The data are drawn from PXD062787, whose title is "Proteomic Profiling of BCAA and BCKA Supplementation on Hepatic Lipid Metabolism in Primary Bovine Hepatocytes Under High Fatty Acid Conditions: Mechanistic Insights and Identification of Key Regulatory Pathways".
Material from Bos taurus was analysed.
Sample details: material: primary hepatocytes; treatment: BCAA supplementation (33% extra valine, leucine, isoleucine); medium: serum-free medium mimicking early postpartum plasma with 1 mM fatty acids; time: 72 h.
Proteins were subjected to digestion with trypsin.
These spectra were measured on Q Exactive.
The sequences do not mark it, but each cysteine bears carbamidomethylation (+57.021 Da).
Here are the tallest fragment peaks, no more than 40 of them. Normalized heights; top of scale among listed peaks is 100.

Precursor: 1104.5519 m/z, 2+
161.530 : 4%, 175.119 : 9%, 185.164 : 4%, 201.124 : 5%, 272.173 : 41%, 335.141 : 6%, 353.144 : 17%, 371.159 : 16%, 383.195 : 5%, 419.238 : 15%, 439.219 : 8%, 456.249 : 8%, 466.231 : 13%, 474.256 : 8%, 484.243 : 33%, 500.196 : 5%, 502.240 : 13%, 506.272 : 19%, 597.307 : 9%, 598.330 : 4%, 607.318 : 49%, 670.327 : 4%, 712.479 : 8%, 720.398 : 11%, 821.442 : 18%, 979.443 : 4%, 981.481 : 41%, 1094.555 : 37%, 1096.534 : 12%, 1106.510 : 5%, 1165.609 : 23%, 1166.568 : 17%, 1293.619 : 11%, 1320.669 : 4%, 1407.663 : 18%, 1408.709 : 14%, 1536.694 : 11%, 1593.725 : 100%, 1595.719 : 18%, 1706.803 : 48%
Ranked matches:
1) EATSLLGENQALCTITSFPR (prob. 0.99)
Formula: C94H154N26O33S; Monoisotopic mass: 2207.0892 Da; Precursor error: +0.0 ppm; Backbone bonds with an ion: 10 of 19; From protein: Glutamate--cysteine ligase (GCLC, Q32S38); Protein positions: 130-149; Residues whose order the peaks leave open: E1-Q10
Explained peaks: [(175.12, "y1"), (272.17, "y2"), (419.24, "y3"), (506.27, "y4"), (607.32, "y5"), (720.40, "y6"), (821.44, "y7"), (981.48, "y8"), (1094.56, "y9"), (1165.61, "y10"), (371.16, "b4-H2O"), (484.24, "b5-H2O"), (1096.53, "b11-H2O"), (201.12, "int(SL)")]